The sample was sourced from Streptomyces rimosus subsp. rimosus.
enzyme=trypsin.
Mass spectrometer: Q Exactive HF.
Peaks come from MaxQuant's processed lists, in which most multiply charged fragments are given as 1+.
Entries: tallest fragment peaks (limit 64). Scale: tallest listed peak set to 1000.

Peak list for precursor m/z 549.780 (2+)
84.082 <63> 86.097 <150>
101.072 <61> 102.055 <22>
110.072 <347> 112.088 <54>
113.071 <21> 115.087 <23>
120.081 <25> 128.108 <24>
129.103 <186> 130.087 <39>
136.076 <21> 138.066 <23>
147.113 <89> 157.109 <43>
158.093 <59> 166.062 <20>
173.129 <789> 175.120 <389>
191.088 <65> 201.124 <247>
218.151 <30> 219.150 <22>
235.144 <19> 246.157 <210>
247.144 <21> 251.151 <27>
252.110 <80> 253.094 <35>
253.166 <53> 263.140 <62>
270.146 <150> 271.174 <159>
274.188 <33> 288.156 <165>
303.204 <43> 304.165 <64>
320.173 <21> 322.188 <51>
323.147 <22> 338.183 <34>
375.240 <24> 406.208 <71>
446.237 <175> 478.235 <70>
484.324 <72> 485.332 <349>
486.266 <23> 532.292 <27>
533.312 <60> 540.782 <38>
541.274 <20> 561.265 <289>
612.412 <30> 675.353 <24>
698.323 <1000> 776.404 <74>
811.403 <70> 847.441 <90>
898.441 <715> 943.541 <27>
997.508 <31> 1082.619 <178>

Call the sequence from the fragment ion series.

Given a precursor m/z of 549.780 and a charge of 2+, the neutral mass equals 1097.545 Da.

y series | from C-terminus | start H2O + H+ (19.018):
y1 175.120: +156.102 = R
y2 246.157: +71.037 = A
y4 446.237: +200.080 = possibly A + E (order not shown)
y5 561.265: +115.028 = D
y6 698.323: +137.058 = H
y7 811.403: +113.080 = L/I
y8 898.441: +87.038 = S
y9 997.508: +99.067 = V
Delta mass, final y ion to intact peptide (MH+): 101.04 = T

b series, N-terminal residue first, counted from a proton (1.007):
b2 201.124: +200.117 = possibly L/I + S, or T + V (order not shown)
b3 288.156: +87.032 = S

Result: TVSLHD{200.080}AR, incomplete where a mass is shown. L is written for L/I.

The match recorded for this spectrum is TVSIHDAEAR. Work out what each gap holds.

200.080 = AE (calculated 200.080)
The whole peptide comes to 1097.547 Da, against 1097.545 measured.

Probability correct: 0.99
Annotation: y1 +R 175.120; y2 +A 246.157; y4 +AE 446.237; y5 +D 561.265; y6 +H 698.323; y7 +I 811.403; y7++ 406.208; y8 +S 898.441; y9 +V 997.508; b2 +TV 201.124; b3 +S 288.156; y1-H2O 157.109; y1-NH3 158.093; b3-H2O 270.146; a2 173.129; precursor-H2O++ 540.782; precursor-NH3++ 541.274; internal IH 251.151; internal HD 253.094; internal SIH-H2O 320.173; internal SIH 338.183; L/I immonium 86.097; E immonium 102.055; H immonium 110.072; R-NH3 immonium 112.088